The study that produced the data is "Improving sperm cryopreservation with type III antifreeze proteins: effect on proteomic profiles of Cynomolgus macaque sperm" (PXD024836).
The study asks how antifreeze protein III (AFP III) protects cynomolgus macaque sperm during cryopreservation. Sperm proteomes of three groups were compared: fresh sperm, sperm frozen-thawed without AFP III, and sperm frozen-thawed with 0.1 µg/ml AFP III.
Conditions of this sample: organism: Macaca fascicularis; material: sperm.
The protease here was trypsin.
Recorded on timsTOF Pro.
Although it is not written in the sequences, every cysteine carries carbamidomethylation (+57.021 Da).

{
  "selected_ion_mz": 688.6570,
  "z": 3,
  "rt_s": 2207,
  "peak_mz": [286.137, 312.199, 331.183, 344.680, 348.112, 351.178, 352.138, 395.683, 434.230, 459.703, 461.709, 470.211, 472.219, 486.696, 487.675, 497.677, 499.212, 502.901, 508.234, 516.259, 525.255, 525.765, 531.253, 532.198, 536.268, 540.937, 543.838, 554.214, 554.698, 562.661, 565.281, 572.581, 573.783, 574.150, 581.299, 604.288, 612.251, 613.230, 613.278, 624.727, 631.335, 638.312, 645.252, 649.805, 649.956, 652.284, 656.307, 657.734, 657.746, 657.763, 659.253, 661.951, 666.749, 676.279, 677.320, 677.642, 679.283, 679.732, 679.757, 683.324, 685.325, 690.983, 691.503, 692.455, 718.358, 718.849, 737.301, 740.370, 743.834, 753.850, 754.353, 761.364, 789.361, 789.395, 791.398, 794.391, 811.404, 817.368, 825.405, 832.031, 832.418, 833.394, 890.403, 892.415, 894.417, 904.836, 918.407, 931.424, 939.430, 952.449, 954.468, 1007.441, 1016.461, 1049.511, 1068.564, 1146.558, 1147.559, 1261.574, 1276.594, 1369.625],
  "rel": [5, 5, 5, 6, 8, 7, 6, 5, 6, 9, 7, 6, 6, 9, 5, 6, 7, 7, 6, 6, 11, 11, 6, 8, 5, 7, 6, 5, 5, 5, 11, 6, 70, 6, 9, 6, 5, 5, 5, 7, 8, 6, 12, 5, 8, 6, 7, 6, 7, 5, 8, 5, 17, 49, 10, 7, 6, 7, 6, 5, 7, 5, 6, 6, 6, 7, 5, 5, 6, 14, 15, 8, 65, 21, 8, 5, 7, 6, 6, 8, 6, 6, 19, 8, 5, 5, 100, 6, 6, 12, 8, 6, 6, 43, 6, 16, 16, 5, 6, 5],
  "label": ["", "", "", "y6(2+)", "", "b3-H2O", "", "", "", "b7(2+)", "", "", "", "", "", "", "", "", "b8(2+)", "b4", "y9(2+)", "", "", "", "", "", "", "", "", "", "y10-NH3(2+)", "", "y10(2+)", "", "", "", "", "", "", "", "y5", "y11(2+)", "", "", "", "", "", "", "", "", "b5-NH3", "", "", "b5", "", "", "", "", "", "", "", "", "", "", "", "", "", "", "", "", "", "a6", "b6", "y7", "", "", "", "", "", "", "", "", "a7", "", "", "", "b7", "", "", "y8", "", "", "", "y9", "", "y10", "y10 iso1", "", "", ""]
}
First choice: RPDFCLEPPYTGPCKAR - high
Mods: only the fixed ones
Elemental formula: C90H138N26O26S2
Calculated mass: 2062.9717 Da
Matched intensity: 49%
Backbone bonds with an ion: 9 of 16
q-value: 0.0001
Neutral mass: 2062.949 Da
Termini: one end was not made by the enzyme
Residues whose order the peaks leave open: R1-F4, P13-R17